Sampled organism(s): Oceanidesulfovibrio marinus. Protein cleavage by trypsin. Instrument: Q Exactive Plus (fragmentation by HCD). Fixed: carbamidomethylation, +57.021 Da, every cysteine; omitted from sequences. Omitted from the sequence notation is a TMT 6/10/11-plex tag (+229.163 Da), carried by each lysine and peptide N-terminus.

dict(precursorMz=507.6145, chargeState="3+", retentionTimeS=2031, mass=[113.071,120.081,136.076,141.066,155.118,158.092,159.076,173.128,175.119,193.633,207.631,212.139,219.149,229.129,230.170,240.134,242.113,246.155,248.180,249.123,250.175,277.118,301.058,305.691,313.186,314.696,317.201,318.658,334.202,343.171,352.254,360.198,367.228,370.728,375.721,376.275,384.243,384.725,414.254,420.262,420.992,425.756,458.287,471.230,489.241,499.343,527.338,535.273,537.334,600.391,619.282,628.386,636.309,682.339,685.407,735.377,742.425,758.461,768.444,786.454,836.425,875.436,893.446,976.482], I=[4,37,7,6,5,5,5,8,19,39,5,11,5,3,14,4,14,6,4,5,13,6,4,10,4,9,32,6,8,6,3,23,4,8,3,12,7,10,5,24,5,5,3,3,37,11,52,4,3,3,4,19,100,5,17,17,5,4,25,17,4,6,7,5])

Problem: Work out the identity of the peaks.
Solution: y1 at 175.12 | y2 at 246.16 | y3 at 360.20 | y4 at 489.24 | y5 at 636.31 | y5++ at 318.66 | y6 at 735.38 | y7 at 836.43 | y8 at 893.45 | b1 at 317.20 | b2 at 414.25 | b3 at 527.34 | b4 at 628.39 | b5 at 685.41 | b6 at 786.45 | y1-NH3 at 158.09 | y2-NH3 at 229.13 | y3-NH3 at 343.17 | y4-H2O at 471.23 | y5-NH3 at 619.28 | y8-H2O at 875.44 | y9-H2O at 976.48 | b6-H2O at 768.44 | a3 at 499.34 | a4 at 600.39 | a6 at 758.46 | int TG-H2O at 141.07 | int TG at 159.08 | int FE-CO at 249.12 | int FE at 277.12 | imm. F at 120.08 | cleaved tag at 230.17

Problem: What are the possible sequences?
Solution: SPITGTVFENAR [almost certain, 99%]

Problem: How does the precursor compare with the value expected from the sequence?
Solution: The calculated m/z equals 507.6139; accordingly, the error equals +1.3 ppm.